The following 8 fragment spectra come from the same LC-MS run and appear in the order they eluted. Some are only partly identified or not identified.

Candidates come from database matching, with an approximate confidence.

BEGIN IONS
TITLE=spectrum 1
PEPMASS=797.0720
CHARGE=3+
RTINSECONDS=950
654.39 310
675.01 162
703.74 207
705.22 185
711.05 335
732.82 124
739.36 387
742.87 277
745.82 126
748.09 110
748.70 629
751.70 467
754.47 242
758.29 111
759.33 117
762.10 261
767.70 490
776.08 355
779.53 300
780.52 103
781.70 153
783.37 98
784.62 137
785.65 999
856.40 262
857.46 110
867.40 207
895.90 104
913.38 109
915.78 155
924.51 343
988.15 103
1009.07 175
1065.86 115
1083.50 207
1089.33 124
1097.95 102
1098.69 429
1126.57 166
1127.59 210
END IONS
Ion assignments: y6 at 754.47 | y7 +L at 867.40 | y9 +TD at 1083.50 | y11^2+ +HK at 675.01 | y12^2+ +K at 739.36 | y15^2+ +PTD at 895.90 | y16^2+ +K[Carbamidomethyl] at 988.15 | y18^2+ +GY at 1097.95 | y19^2+ +G at 1126.57 | y19^3+ at 751.70 | b8 at 913.38 | b13^2+ at 762.10 | b18^2+ at 1065.86 | b19^3+ +L at 748.70
Candidate: HGGYK[Carbamidomethyl]PTDKHKTDLNHENLK - 0.25; else HGGYKPTDK[Carbamidomethyl]HKTDLNHENLK - 0.15; else HGGYKPTDKHK[Carbamidomethyl]TDLNHENLK - 0.10; else HGGYKPTDKH[Carbamidomethyl]KTDLNHENLK - 0.10
The fragments leave the site open.
Measured neutral mass: 2388.194 Da

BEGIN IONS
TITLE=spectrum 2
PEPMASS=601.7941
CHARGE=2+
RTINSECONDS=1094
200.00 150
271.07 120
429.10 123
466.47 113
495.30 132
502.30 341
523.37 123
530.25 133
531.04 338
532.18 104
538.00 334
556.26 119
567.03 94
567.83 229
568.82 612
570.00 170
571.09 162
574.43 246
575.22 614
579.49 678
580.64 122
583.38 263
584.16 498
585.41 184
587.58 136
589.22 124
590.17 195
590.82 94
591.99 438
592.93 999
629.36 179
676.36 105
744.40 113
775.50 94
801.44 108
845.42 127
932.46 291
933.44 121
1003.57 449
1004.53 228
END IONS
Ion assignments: y4 at 629.36 | y5 +D at 744.40 | y6 +T at 845.42 | y7 +S at 932.46 | y8 +A at 1003.57 | y8^2+ at 502.30 | y9^2+ +A at 538.00 | b2 +[Carbamidomethyl]-AA at 200.00 | b3 +A at 271.07 | b6-18 at 556.26 | precursor-18^2+ at 592.93 | y7 13C at 933.44 | y8 13C at 1004.53
Candidate: [Carbamidomethyl]-AAASTDYYKR - 0.75
Measured neutral mass: 1201.574 Da

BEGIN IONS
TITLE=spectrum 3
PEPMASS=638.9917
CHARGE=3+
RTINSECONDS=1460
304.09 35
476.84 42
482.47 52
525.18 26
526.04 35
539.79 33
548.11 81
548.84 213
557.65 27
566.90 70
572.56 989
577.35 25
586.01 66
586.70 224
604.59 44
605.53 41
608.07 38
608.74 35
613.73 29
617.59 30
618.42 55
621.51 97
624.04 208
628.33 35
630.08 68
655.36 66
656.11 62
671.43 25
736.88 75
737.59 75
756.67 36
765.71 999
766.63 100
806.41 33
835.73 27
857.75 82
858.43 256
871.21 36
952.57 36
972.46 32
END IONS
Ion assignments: y2 +ER at 304.09 | y9^2+ at 548.11 | y11^2+ +TL at 655.36 | y12^2+ +Y at 736.88 | y13^2+ +G at 765.71 | y14^2+ +K[Carbamidomethyl] at 857.75 | y14^3+ at 572.56 | b14^2+ at 806.41
Candidate: SIK[Carbamidomethyl]GYTLPPHC[Carbamidomethyl]SRGER - 0.30; else [Carbamidomethyl]-SIKGYTLPPHC[Carbamidomethyl]SRGER - 0.10
The fragments leave the site open.
Measured neutral mass: 1913.953 Da

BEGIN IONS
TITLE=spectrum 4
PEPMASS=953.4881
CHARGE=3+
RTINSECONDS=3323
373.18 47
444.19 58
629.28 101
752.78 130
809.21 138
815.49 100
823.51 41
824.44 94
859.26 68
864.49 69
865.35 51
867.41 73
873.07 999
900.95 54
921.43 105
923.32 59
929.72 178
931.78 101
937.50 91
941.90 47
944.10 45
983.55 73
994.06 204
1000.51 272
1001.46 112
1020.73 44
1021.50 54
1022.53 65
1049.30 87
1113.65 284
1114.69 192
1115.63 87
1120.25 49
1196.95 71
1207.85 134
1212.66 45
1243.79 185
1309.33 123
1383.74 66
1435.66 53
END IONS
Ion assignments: y3 +PTR at 373.18 | y4 +A at 444.19 | y6 +GQ at 629.28 | y8 +GE at 815.49 | y10 +QG at 1000.51 | y11 +I at 1113.65 | y12 +V at 1212.66 | y22^2+ at 1196.95 | y24^2+ +PK at 1309.33 | b8 at 824.44 | b18^2+ at 994.06 | b19^2+ +G at 1022.53 | b24^2+ at 1243.79 | y10-17 at 983.55 | b16-18^2+ at 864.49 | y24^3+ or b16^2+ at 873.07 | b17-18^2+ or b17-17^2+ at 921.43 | y10 13C at 1001.46 | y11 13C at 1114.69
Candidate: AGIPKEEVKEVYMGN[Deamidated]VIQGGEGQAPTR - 0.35; else AGIPKEEVKEVYMGNVIQGGEGQAPTR selected as M+1 - 0.30; else AGIPKEEVKEVYMGNVIQ[Deamidated]GGEGQAPTR - 0.10
Measured neutral mass: 2857.442 Da

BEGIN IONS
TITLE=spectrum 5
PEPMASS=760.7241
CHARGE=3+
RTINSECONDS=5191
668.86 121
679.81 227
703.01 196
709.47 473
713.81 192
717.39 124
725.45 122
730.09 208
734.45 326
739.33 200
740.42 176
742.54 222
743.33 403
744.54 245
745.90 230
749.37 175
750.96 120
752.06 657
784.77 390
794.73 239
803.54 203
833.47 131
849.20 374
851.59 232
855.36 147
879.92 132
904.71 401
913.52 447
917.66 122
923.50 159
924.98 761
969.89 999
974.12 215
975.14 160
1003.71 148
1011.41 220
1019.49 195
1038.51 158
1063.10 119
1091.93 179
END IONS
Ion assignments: y8 at 923.50 | y13^2+ at 784.77 | y14^2+ +E at 849.20 | y16^2+ +LQ at 969.89 | b16^2+ at 924.98 | b12^2+ or y17^3+ at 679.81 | y17^2+ or y9-17 at 1019.49
Candidate: VGSVLQEGC[Carbamidomethyl]EK[Carbamidomethyl]ISQLYGDLK - 0.25; else VGSVLQEGC[Carbamidomethyl]E[Carbamidomethyl]KISQLYGDLK - 0.10
The fragments leave the site open.
Measured neutral mass: 2279.150 Da

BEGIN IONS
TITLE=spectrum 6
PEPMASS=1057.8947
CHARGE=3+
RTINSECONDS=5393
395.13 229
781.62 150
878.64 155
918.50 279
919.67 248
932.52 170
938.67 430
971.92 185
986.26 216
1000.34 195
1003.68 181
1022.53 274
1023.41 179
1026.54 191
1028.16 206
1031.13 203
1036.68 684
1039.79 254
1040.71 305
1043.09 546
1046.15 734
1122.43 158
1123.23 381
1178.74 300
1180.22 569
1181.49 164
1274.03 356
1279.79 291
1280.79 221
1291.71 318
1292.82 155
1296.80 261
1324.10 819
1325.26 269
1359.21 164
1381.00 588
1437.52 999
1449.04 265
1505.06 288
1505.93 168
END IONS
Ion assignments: y16^2+ at 938.67 | y19^2+ +RVN at 1123.23 | y22^2+ +ADD at 1274.03 | y23^2+ +T at 1324.10 | y24^2+ +L at 1381.00 | y25^2+ +L at 1437.52 | b11 at 1296.80 | b11-17 at 1279.79 | y12 or b25^2+ at 1449.04 | b11-17 13C at 1280.79
Candidate: [Carbamidomethyl]-QLLLTADDRVNPC[Carbamidomethyl]IGGVILFHETLYEK - 0.30
Measured neutral mass: 3170.662 Da

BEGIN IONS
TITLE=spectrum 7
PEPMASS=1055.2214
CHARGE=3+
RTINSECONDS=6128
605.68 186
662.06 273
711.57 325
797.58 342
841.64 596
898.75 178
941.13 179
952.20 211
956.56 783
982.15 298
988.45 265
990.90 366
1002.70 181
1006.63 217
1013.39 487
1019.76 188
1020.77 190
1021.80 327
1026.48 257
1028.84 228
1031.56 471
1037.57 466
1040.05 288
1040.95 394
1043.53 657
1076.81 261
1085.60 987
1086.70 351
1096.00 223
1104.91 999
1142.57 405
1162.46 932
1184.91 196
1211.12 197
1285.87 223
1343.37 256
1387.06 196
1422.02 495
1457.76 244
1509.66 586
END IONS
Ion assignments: y7 at 841.64 | y8 +D at 956.56 | y9 +E at 1085.60 | y10 +V at 1184.91 | y11 +T at 1285.87 | y13 +GD at 1457.76 | b10^2+ at 605.68 | b11^2+ +L at 662.06 | b12 +V at 1422.02 | b12^2+ at 711.57 | b14^2+ +GD at 797.58 | b18^2+ at 990.90 | b19^2+ +V at 1040.05 | b20^2+ +E at 1104.91 | b21^2+ +D at 1162.46 | b22^2+ +P at 1211.12 | b27^2+ at 1509.66 | y9 13C at 1086.70
Candidate: QIIVEEAK[Carbamidomethyl]QILVGDIGDTVEDPYTSFVK - 0.10; else [Carbamidomethyl]-QIIVEEAKQILVGDIGDTVEDPYTSFVK - 0.05; else QIIVEE[Carbamidomethyl]AKQILVGDIGDTVEDPYTSFVK - 0.05; else QIIVE[Carbamidomethyl]EAKQILVGDIGDTVEDPYTSFVK - 0.05
The fragments leave the site open.
Measured neutral mass: 3162.642 Da

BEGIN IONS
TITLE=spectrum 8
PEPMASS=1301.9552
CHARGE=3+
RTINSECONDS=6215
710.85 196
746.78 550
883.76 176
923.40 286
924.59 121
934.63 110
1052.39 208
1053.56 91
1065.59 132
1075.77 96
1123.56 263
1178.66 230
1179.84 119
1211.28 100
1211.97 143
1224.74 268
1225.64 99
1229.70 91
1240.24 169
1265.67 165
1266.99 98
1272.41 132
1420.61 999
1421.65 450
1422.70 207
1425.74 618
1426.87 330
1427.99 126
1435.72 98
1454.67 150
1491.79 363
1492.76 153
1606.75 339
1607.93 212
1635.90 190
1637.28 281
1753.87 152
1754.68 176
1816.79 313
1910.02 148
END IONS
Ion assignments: y7 at 923.40 | y8 +E at 1052.39 | y9 +A at 1123.56 | y10 +T at 1224.74 | y12 +PV at 1420.61 | y12^2+ at 710.85 | y13 +A at 1491.79 | y13^2+ at 746.78 | y14 +D at 1606.75 | y15 +F at 1753.87 | y31^2+ at 1816.79 | b12 at 1266.99 | b17 at 1910.02 | y7 13C at 924.59 | y8 13C at 1053.56 | y10 13C at 1225.64 | y12 13C at 1421.65 | y13 13C at 1492.76 | y14 13C at 1607.93 | y15 13C at 1754.68
Candidate: [Carbamyl]-SAAPGLLRQELSC[Carbamidomethyl]PLC[Carbamidomethyl]LQLFDAPVTAEC[Carbamidomethyl]GHSFC[Carbamidomethyl]R - 0.30
Measured neutral mass: 3902.844 Da

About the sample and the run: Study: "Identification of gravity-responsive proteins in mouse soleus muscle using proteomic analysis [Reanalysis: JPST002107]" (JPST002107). The specimen is from Mus musculus. Proteins were subjected to digestion with trypsin. Instrument: LTQ Orbitrap Elite, CID. MS2 resolution: low (0.5 m/z tolerance).